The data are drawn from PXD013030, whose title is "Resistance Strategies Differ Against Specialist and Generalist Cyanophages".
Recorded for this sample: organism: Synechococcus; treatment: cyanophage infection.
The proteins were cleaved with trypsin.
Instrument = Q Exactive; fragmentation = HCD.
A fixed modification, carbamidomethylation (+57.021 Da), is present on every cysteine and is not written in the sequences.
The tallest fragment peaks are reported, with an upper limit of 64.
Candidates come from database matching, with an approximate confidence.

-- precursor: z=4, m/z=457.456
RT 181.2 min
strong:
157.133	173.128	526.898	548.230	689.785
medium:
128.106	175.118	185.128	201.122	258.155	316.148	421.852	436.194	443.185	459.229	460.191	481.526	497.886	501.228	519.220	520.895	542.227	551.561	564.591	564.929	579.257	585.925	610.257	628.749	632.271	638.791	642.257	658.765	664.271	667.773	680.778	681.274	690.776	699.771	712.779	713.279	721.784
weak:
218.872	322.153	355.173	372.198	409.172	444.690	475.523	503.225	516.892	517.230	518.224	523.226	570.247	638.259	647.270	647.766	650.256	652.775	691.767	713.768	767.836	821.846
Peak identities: no assignments
Interpretation: unidentified